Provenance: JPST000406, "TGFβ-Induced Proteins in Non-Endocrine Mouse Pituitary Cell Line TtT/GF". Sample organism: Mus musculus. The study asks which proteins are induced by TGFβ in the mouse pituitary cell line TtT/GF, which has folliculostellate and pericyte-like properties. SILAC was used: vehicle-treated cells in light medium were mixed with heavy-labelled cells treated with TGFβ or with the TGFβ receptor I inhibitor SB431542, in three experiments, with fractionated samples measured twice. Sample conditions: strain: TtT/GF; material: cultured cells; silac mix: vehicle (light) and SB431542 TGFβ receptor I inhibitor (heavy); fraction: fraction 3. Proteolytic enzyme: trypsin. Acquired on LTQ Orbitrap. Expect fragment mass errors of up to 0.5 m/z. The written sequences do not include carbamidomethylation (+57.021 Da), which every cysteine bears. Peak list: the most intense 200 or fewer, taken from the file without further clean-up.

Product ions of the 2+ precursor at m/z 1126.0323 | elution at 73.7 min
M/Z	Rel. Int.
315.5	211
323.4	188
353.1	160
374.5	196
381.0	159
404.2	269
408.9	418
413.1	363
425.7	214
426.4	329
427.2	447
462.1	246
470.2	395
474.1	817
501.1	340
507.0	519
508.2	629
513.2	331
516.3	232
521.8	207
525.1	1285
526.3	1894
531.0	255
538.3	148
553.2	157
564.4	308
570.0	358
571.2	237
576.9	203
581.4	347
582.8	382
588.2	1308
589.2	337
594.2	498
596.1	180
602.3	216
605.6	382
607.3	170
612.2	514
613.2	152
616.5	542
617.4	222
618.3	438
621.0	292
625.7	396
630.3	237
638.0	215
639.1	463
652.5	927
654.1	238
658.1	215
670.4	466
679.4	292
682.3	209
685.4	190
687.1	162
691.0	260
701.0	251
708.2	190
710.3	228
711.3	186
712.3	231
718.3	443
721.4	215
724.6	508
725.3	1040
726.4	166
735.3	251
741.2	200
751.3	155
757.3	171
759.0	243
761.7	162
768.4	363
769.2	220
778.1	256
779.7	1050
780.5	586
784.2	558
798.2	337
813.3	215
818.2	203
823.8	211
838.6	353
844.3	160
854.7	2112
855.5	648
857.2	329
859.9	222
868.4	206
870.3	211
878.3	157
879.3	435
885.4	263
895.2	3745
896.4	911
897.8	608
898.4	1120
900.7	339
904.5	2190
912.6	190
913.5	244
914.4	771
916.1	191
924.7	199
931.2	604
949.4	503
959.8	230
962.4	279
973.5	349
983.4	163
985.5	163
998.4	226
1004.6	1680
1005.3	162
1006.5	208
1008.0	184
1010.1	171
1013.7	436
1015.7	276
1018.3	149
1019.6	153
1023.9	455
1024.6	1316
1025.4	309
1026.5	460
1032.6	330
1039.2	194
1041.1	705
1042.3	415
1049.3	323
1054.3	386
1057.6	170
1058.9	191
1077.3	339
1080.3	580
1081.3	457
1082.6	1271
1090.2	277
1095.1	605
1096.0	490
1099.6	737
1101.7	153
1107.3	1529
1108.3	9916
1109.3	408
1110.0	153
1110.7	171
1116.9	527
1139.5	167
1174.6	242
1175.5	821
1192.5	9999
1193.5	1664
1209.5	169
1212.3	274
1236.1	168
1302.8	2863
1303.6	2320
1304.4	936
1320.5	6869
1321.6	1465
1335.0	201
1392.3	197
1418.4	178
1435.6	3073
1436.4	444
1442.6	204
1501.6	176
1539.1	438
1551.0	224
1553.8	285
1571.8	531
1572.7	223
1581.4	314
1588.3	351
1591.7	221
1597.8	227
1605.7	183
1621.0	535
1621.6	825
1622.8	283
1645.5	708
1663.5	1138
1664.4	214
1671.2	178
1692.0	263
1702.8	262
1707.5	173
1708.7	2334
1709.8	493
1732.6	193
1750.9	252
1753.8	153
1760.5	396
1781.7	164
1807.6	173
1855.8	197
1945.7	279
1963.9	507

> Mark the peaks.
474.1 → y(3)
588.2 → y(4)
725.3 → y(5)
895.2 → y(7)
1192.5 → y(10)
1320.5 → y(11)
1435.6 → y(12)
1621.6 → y(13)
1708.7 → y(14)
854.7 → y(14)^2
904.5 → y(15)^2
1004.6 → y(17)^2
931.2 → b(8)
1663.5 → b(15)
1175.5 → y(10)-17
525.1 → b(5)-18
612.2 → b(6)-18
798.2 → b(7)-18
1760.5 → b(16)-17
1945.7 → b(17)-18
589.2 → y(4)+i
613.2 → b(6)-18+i
726.4 → y(5)+i
1193.5 → y(10)+i
1321.6 → y(11)+i
1436.4 → y(12)+i
1622.8 → y(13)+i
1664.4 → b(15)+i
1709.8 → y(14)+i

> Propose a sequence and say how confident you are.
1. ENAEVSWDQPAEGLHNWIR (99%)

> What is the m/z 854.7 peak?
The peak at m/z 854.7 belongs to y(14)^2, i.e. the last 14 residues (SWDQPAEGLHNWIR), charge 2+.

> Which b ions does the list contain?
b8 and b15.

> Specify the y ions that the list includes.
y3, y4, y5, y7, y10, y11, y12, y13, y14, y15 and y17.

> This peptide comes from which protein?
Mitochondrial 10-formyltetrahydrofolate dehydrogenase (Aldh1l2, Q8K009), residues 229 to 247.